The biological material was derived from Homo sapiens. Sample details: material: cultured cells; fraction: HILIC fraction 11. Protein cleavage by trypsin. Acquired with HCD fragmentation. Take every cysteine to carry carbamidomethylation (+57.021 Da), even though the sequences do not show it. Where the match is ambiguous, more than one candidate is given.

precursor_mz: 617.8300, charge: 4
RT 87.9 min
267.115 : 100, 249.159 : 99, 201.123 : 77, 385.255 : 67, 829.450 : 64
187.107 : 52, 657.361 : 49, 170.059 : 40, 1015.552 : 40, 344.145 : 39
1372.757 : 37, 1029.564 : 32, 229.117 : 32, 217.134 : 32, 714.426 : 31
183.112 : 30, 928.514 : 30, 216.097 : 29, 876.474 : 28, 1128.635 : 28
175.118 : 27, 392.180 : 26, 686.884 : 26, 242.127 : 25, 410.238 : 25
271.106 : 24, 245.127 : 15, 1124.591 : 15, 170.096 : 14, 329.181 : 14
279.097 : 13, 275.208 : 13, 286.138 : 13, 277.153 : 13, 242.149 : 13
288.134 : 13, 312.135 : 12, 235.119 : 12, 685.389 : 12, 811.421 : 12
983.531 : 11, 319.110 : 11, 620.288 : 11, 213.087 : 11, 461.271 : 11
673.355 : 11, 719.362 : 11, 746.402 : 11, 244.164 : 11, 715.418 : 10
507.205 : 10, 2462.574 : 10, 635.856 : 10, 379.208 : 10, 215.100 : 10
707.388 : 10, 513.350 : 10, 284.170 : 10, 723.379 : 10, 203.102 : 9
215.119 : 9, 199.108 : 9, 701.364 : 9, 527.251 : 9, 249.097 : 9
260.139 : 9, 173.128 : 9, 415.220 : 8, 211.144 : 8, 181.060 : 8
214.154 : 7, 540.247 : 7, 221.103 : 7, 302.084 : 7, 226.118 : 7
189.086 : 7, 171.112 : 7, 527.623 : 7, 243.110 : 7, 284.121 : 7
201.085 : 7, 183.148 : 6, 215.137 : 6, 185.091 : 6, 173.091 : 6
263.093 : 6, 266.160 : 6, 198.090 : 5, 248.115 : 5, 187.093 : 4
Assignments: 175.118 = y1+; 260.139 = a2+; 277.153 = y7+++; 288.134 = b2+; 329.181 = internal-SQL; 385.255 = y3+; 415.220 = internal-VTVD; 513.350 = y4+; 686.884 = y12++; 714.426 = y6+; 746.402 = y13-H2O++; 811.421 = b14-H2O++; 829.450 = y7+; 876.474 = y15++; 928.514 = y8+; 1029.564 = y9+; 1128.635 = y10+; 1372.757 = y12+
Peptide candidates:
- WTTSQLLQ[Deamidated]HPFVTVDSNKPIR, highly likely, 90%
- WTTSQ[Deamidated]LLQHPFVTVDSNKPIR, less likely, 5%
Localization is not certain.
Mods: deamidation on Q8
Formula: C112H174N30O33
Monoisotopic mass: 2467.2860 Da
Share of listed intensity explained: 27%
Bond coverage: 11 of 20
Order not shown by the fragments: W1-T2, T3-L6, L7-H9, P10-F11, S16-N17, P19-I20